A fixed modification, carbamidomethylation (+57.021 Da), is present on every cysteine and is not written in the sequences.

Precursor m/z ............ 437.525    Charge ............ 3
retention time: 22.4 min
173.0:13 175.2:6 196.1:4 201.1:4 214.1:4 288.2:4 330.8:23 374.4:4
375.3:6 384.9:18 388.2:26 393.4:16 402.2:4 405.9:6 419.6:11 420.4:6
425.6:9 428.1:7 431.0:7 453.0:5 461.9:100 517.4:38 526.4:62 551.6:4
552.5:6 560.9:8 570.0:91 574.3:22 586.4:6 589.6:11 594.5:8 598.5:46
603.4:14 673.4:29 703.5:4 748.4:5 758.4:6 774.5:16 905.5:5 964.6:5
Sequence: DGSEFDREAER
Assignment confidence: very high
Modifications: none
Explained intensity: 67%
Bond coverage: 8 of 10
Precursor neutral mass: 1309.553 Da
Assignments:
y1: 175.2
y3: 375.3
y5^2: 330.8
y6^2: 388.2
y7^2: 461.9
y8^2: 526.4
y9^2: 570.0
y10^2: 598.5
b2: 173.0
y8-H2O^2: 517.4
y9-H2O^2: 560.9
y10-H2O^2: 589.6
y10-H2O^3: 393.4

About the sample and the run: Protein cleavage by trypsin. The mass spectrometer was Orbitrap Fusion Lumos. MS2 resolution: low (0.5 m/z tolerance).